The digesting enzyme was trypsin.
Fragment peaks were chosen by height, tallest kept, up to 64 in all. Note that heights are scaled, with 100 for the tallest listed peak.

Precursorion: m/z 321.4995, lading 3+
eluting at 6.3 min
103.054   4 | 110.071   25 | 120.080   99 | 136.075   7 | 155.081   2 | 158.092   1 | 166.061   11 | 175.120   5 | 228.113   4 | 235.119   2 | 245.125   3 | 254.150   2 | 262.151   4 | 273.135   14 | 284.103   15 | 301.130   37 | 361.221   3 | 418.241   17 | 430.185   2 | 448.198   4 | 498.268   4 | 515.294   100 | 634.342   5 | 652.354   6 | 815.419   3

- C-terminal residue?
  Arginine [R].

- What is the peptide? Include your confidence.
  FYHPGVSR
Certainty: firm

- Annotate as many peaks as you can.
  - 110.071: immonium H
- 120.080: immonium F
- 136.075: immonium Y
- 155.081: int(PG)
- 158.092: y1-NH3
- 175.120: y1
- 235.119: int(HP)
- 245.125: y2-NH3
- 254.150: int(PGV)
- 262.151: y2
- 273.135: int(YH-CO)
- 301.130: int(YH)
- 361.221: y3
- 418.241: y4
- 430.185: b3-H2O
- 448.198: b3
- 498.268: y5-NH3
- 515.294: y5
- 634.342: y6-H2O
- 652.354: y6
- 815.419: y7

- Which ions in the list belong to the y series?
  y1, y2, y3, y4, y5, y6 and y7.